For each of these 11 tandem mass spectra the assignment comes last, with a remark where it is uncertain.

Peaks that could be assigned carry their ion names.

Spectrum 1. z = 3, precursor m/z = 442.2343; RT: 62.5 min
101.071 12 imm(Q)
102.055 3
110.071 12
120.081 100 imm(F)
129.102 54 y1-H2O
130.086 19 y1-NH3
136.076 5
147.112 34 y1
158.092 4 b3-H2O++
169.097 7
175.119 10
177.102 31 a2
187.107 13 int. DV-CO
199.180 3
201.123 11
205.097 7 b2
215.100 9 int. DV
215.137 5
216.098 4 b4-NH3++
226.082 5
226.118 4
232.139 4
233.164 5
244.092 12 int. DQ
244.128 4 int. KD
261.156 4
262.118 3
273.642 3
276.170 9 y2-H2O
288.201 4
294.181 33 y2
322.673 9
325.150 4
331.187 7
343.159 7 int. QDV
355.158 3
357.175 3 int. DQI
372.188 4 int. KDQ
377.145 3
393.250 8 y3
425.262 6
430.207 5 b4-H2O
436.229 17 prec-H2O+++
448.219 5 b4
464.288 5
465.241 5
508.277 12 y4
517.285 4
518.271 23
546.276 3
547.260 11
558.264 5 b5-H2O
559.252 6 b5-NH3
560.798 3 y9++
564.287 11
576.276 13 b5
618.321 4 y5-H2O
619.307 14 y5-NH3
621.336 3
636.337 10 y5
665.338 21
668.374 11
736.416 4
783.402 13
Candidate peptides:
  GFKDQIQDVFK: secure, 99%

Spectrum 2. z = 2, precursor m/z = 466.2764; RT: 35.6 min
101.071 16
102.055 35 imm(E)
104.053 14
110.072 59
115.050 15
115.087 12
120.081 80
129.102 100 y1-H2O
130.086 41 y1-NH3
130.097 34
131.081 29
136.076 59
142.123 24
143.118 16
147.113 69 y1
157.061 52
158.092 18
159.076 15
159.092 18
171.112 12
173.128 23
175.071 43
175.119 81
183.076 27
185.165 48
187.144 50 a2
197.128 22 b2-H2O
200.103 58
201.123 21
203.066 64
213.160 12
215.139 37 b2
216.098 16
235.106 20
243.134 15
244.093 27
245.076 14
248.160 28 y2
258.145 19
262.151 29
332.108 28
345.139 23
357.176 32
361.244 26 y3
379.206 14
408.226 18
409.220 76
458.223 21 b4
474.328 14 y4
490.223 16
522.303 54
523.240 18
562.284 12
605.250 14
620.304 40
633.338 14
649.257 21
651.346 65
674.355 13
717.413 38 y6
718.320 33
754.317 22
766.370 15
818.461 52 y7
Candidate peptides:
  ITNELLTK: secure, 99%

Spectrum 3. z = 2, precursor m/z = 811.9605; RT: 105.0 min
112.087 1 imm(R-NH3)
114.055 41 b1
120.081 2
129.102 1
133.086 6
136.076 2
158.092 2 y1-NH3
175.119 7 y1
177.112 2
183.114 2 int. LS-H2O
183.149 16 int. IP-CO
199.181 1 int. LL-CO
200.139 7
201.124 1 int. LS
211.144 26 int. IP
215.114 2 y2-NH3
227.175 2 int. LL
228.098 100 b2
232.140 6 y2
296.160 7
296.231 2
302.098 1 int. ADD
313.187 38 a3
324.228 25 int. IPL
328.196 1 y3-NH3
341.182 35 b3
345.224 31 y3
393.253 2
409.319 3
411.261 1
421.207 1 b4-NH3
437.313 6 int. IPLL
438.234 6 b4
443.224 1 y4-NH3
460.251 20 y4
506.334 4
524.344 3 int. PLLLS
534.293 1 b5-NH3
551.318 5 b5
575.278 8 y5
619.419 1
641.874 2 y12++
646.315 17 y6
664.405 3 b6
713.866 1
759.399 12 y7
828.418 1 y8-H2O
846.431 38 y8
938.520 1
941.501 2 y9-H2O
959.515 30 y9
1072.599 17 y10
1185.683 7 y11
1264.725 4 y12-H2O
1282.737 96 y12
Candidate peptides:
  [Acetyl]-ANIPLLLSLADDLGR: secure, 99%

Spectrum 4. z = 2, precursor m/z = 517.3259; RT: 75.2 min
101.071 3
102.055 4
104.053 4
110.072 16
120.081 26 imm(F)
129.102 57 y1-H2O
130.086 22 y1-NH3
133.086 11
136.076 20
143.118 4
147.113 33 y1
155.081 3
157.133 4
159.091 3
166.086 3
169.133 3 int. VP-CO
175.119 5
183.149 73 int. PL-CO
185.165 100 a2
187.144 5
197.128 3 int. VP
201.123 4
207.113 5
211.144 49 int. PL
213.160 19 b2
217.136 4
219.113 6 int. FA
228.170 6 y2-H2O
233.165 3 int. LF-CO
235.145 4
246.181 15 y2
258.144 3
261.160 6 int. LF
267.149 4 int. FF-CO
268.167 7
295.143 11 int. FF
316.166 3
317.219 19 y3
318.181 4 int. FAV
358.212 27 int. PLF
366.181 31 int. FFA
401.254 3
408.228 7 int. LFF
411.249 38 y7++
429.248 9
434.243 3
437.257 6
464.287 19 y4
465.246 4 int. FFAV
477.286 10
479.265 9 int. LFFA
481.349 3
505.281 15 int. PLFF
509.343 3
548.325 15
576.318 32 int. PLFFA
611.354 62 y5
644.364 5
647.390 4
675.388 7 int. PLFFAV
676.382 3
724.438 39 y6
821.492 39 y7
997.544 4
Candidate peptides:
  LVPLFFAVK: secure, 99%

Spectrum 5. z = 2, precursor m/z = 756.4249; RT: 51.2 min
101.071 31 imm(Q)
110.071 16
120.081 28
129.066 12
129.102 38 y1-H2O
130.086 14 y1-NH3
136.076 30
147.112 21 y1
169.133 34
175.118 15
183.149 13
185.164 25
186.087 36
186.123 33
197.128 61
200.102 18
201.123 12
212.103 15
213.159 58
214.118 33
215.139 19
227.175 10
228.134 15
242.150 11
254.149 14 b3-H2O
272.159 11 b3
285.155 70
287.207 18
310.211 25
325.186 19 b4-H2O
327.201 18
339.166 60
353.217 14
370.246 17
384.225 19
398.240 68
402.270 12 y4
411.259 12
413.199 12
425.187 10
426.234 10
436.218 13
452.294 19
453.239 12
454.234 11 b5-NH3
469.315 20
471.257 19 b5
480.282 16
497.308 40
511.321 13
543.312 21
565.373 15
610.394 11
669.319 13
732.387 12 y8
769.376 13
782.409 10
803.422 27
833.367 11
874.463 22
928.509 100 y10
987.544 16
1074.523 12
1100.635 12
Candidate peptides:
  LGTAQIPVAGSDAALK: probable, 90%

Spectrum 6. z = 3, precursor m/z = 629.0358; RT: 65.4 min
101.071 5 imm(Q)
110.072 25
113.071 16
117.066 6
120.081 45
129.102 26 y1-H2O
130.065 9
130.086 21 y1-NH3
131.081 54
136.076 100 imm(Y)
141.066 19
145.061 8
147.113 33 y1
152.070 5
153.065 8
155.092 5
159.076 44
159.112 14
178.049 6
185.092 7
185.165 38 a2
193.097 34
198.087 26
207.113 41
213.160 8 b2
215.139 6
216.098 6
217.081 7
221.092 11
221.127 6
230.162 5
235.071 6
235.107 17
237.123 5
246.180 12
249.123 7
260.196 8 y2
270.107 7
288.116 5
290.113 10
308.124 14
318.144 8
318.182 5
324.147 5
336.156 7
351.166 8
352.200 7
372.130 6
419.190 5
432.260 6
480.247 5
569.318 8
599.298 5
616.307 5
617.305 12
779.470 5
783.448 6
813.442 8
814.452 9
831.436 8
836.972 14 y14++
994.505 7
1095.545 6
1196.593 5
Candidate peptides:
  IVDTAIQYRPLNQLLK: probable, 90%

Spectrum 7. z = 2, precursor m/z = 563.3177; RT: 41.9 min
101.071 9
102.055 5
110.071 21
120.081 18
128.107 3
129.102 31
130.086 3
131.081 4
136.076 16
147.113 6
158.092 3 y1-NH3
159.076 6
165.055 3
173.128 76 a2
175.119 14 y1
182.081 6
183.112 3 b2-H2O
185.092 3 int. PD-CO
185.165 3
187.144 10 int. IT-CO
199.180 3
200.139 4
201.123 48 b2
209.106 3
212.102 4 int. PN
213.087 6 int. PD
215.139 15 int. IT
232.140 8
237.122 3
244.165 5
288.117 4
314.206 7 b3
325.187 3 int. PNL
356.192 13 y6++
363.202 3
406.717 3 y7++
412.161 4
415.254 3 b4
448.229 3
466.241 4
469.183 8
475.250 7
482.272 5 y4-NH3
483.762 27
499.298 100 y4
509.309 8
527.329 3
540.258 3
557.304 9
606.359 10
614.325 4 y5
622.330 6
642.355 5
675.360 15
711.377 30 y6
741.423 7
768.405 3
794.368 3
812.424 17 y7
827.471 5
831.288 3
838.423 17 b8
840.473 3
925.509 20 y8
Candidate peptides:
  TVITPDPNLR: secure, 99%

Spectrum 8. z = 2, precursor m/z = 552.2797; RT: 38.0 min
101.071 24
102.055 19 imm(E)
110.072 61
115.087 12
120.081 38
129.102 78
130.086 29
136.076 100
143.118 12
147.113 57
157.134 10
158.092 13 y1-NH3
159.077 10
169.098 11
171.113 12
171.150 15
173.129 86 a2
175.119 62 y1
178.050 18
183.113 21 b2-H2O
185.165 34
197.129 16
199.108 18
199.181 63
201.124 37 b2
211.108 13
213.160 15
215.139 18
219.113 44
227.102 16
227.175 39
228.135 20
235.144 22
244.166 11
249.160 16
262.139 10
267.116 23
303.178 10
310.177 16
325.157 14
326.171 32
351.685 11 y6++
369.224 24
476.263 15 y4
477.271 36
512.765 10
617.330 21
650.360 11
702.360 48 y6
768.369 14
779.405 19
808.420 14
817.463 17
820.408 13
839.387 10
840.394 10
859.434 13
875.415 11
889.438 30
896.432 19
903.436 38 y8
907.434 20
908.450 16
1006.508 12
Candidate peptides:
  SISNPEAVMR: probable, 90%

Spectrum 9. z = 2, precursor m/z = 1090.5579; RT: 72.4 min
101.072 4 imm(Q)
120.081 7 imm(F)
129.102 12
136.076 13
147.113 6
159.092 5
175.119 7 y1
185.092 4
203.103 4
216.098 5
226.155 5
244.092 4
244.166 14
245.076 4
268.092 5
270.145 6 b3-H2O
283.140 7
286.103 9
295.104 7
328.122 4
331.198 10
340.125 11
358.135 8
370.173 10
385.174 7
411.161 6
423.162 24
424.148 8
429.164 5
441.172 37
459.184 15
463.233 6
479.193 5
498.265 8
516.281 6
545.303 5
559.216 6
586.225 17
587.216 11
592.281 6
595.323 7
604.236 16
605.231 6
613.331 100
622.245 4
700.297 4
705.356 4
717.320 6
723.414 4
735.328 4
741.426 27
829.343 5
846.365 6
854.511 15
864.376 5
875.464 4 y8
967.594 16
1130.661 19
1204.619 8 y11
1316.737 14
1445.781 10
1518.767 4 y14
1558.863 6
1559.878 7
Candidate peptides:
  SSLFQVNTVISEGDTVQSLR: uncertain, 60%

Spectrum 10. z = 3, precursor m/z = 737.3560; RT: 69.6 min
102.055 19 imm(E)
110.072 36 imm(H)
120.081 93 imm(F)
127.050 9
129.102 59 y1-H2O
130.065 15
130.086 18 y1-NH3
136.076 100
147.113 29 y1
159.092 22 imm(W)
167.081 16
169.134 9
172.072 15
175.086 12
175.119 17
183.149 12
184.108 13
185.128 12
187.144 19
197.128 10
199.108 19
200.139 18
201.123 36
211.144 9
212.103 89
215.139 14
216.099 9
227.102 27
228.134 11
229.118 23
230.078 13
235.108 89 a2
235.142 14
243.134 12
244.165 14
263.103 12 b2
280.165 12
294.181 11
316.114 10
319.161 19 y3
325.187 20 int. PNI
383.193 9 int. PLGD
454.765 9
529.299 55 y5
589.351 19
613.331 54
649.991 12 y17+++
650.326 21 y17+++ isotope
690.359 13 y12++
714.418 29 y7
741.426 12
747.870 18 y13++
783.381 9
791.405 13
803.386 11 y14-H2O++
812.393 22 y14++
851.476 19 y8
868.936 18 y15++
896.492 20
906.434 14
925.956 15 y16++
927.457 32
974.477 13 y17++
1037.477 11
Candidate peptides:
  DFPNIEDLDNWHGKPLGDK: secure, 99%

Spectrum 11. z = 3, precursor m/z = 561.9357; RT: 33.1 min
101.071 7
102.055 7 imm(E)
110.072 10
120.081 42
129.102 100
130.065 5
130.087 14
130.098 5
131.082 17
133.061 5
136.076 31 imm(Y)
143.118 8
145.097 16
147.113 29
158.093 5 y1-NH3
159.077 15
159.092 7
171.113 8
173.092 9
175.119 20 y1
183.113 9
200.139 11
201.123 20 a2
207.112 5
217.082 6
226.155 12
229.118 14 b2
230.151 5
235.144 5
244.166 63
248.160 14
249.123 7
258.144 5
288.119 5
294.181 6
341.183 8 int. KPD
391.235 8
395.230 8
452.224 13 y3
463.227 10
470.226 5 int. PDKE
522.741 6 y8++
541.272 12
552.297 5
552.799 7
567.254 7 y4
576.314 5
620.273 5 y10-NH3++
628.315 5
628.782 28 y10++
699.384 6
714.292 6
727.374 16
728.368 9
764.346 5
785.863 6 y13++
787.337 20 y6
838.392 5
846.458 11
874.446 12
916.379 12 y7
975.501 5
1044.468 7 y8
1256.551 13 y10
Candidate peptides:
  LDAKPDKEGYDNYR: secure, 99%

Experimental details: The sample derives from Drosophila melanogaster. Enzyme used for proteolysis: trypsin. Spectra were acquired by HCD fragmentation; the instrument was Q Exactive.